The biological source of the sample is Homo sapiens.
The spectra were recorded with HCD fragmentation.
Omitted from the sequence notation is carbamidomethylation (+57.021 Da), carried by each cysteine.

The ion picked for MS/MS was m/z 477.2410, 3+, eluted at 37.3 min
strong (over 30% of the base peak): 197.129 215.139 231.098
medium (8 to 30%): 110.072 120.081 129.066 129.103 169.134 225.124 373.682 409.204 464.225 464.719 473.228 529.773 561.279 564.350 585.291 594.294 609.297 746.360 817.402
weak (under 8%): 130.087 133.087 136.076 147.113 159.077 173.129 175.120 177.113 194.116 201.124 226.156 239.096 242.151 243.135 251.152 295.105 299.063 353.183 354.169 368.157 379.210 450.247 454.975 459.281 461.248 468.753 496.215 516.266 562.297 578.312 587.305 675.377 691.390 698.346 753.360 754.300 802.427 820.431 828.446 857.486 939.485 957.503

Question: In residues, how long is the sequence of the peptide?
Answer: Residue count: 12.

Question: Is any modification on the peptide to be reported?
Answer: Yes: deamidation on N12.

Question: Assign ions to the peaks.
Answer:
y2 +PN[Deamidated]	231.098
y3 +H	368.157
y4 +Q	496.215
y5 +L	609.297
y6 +H	746.360
y6++	373.682
y7 +A	817.402
y7++	409.204
y8++ +Q	473.228
y9++ +I	529.773
y10++ +E	594.294
b2 +EI	243.135
y8-NH3++	464.719
y10-H2O++	585.291
b2-H2O	225.124
b3-H2O	354.169
a2	215.139
internal IQ	242.151
internal HL	251.152
internal HLQ	379.210
internal IQAH	450.247
internal HLQH	516.266
H immonium	110.072

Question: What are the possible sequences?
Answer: EIEIQAHLQHPN[Deamidated]
Match confidence: 0.99
Next best: none in contention

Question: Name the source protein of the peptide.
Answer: Aurora kinase C (AURKC, Q9UQB9), residues 91 to 102.

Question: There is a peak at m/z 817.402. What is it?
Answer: The peak at m/z 817.402 is y7: the last 7 residues (AHLQHPN), charge 1+.